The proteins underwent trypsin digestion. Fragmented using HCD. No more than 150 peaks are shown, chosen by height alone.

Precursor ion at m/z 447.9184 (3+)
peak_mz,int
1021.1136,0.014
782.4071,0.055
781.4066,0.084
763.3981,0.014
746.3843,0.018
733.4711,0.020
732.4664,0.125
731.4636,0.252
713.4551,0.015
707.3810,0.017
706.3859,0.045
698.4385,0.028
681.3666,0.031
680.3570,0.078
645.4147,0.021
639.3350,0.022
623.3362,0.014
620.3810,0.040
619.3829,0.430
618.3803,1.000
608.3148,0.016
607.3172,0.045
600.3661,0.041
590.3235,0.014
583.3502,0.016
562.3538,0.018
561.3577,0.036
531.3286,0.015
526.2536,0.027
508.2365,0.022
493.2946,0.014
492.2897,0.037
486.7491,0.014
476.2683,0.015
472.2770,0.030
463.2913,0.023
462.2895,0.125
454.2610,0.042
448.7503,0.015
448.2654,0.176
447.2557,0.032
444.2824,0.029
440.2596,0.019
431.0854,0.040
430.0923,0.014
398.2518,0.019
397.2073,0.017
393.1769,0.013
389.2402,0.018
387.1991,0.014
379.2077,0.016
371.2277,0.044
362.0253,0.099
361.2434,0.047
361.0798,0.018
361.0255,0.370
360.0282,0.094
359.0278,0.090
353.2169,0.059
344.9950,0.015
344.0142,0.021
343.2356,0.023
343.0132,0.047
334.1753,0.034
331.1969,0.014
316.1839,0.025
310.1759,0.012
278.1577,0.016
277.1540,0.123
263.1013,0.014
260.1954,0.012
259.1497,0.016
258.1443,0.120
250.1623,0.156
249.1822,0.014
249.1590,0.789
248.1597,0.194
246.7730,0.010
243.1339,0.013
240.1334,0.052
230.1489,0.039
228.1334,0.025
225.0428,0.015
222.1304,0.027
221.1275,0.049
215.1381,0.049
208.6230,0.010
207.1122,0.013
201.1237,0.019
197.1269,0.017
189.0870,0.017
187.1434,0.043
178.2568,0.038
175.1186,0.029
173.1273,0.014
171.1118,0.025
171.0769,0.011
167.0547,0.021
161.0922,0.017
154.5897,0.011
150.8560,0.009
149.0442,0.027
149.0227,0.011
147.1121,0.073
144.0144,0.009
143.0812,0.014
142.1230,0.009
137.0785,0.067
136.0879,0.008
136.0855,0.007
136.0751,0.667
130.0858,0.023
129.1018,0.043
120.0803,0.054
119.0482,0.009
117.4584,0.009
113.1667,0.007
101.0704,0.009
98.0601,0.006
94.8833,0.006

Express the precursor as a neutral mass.
(m/z − 1.00728) × 3 = 1340.733 Da.

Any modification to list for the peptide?
No, none.

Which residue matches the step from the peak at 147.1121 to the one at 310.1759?
Gap 163.0638: tyrosine (Y), residue mass 163.0633.

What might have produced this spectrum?
  KVYAQLLESYK	0.99

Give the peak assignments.
* 147.1121 = y1
* 310.1759 = y2
* 397.2073 = y3
* 526.2536 = y4
* 639.3350 = y5
* 476.2683 = y8²⁺
* 607.3172 = y10²⁺
* 590.3235 = b5
* 129.1018 = y1-H2O
* 130.0858 = y1-NH3
* 508.2365 = y4-H2O
* 101.0704 = Imm-Q
* 136.0751 = Imm-Y
* 137.0785 = Imm-Y 13C

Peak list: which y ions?
y1, y2, y3, y4, y5, y8 and y10.

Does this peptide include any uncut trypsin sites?
Missed sites: 1, after K1.

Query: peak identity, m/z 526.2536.
m/z 526.2536 corresponds to y4, i.e. the last 4 residues (ESYK), charge 1+.